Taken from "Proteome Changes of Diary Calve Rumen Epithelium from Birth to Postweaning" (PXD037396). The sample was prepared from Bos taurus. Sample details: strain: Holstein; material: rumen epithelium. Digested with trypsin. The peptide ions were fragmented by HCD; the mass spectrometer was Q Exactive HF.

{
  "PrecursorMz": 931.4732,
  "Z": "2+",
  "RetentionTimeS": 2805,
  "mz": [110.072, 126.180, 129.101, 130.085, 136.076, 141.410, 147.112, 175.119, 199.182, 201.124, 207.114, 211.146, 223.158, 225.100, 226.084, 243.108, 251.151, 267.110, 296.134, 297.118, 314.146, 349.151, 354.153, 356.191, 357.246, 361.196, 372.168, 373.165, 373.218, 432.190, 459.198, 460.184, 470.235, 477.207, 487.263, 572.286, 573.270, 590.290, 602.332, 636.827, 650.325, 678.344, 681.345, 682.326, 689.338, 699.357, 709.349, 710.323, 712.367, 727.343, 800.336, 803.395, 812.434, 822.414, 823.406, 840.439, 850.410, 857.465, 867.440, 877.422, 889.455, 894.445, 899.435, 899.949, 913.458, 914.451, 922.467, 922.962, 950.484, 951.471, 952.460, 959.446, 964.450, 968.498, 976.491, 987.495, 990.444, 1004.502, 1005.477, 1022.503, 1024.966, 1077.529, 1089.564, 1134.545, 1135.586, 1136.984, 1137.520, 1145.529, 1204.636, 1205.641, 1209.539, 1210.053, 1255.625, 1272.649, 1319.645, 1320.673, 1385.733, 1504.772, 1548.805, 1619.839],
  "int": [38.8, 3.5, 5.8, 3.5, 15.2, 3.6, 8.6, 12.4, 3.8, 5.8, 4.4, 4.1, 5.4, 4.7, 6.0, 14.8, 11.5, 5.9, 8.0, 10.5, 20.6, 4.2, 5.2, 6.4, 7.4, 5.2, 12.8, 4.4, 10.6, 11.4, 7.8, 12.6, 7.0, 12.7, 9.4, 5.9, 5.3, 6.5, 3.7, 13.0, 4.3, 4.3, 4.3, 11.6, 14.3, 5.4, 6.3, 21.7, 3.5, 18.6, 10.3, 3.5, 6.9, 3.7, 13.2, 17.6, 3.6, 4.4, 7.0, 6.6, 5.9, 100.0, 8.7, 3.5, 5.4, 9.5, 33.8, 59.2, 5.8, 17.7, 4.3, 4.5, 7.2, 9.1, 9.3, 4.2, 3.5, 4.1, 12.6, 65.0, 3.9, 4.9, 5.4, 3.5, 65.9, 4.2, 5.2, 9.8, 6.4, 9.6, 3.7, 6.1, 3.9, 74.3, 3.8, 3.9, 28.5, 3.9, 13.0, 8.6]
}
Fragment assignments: 175.119 [y1]; 373.218 [y3]; 487.263 [y4]; 650.325 [y5]; 894.445 [y7]; 1022.503 [y8]; 1135.586 [y9]; 1272.649 [y10]; 636.827 [y10++]; 1385.733 [y11]; 1548.805 [y12]; 1619.839 [y13]; 867.440 [y14++]; 243.108 [b2]; 314.146 [b3]; 477.207 [b4]; 590.290 [b5]; 727.343 [b6]; 840.439 [b7]; 968.498 [b8]; 356.191 [y3-NH3]; 470.235 [y4-NH3]; 877.422 [y7-NH3]; 1004.502 [y8-H2O]; 1005.477 [y8-NH3]; 1255.625 [y10-NH3]; 225.100 [b2-H2O]; 226.084 [b2-NH3]; 296.134 [b3-H2O]; 297.118 [b3-NH3]; 459.198 [b4-H2O]; 460.184 [b4-NH3]; 572.286 [b5-H2O]; 573.270 [b5-NH3]; 709.349 [b6-H2O]; 710.323 [b6-NH3]; 822.414 [b7-H2O]; 823.406 [b7-NH3]; 950.484 [b8-H2O]; 951.471 [b8-NH3]; 699.357 [a6]; 922.467 [prec-H2O++]; 922.962 [prec-NH3++]; 251.151 [internal LH]; 349.151 [internal NAY]; 110.072 [imm. H]; 136.076 [imm. Y]
Peptide matches: {"QNAYLHLQPFYNPTR": "very strong, 99%"}
PTMs: none
Molecular formula: C86H124N24O23
Precursor error: +2.5 ppm
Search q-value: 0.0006
From protein: Alpha-2-macroglobulin like 1 (A2ML1, F1MB32)
Residues: 437-451
Species: Bos taurus
Order taken from the database: P9-F10, P13-T14